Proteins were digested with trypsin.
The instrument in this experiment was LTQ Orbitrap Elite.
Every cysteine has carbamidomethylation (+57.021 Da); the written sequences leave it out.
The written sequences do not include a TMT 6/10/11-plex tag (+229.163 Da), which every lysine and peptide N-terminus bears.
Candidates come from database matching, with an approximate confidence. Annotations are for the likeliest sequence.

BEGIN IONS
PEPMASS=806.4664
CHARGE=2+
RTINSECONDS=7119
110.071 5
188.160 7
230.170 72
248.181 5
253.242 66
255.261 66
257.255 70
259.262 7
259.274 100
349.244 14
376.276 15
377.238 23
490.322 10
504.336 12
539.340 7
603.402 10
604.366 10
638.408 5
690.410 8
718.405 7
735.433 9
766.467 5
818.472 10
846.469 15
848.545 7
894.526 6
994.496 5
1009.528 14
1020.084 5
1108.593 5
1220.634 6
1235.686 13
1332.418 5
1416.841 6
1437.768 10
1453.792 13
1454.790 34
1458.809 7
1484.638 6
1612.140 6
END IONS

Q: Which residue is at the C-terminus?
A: Lysine (K).

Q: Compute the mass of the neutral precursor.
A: Taking the proton mass 1.00728 off the m/z and then multiplying by 2 gives 1610.918 Da.

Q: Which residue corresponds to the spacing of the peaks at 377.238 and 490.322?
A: A gap of 113.084 fits leucine or isoleucine (L/I), residue mass 113.084.

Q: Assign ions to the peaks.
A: 230.170 cleaved tag, 349.244 a1, 376.276 y1, 377.238 b1, 490.322 b2, 504.336 y2, 603.402 y3, 604.366 b3, 690.410 a4, 718.405 b4, 766.467 y4, 818.472 a5, 846.469 b5, 894.526 y5, 1009.528 b6, 1108.593 b7, 1235.686 y8

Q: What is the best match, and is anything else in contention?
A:
1. FLNNQYVQK - near certain, 99%

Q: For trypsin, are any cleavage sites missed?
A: No missed sites.

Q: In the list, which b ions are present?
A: b1, b2, b3, b4, b5, b6 and b7.